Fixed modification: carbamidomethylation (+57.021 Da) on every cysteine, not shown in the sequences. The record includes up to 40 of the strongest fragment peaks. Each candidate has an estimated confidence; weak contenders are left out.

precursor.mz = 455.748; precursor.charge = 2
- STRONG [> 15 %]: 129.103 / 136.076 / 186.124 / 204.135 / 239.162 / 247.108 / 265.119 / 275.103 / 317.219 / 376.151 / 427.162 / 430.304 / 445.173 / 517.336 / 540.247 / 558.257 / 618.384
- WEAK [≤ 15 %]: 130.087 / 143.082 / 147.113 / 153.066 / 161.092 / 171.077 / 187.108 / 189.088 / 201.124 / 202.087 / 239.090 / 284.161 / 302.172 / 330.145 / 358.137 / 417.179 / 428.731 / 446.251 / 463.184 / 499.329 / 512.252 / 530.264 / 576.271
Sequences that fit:
1. Q[Deamidated]YTSLLGK, probability 0.99
Modified residues: deamidation on Q1 | Share of listed intensity explained: 66% | Protein's organism: Homo sapiens
Ion assignments: 129.103 -> y1-18, 130.087 -> y1-17, 136.076 -> imm. Y, 147.113 -> y1, 161.092 -> internal TS-28, 171.077 -> internal TS-18, 186.124 -> y2-18, 187.108 -> y2-17, 189.088 -> internal TS, 201.124 -> internal SL, 204.135 -> y2, 265.119 -> a2, 275.103 -> b2-18, 284.161 -> internal TSL-18, 302.172 -> internal TSL, 317.219 -> y3, 376.151 -> b3-18, 430.304 -> y4, 463.184 -> b4-18, 499.329 -> y5-18, 517.336 -> y5, 576.271 -> b5-18, 618.384 -> y6

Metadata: The sample material stems from Homo sapiens. Enzyme: trypsin. Precursors were fragmented using HCD.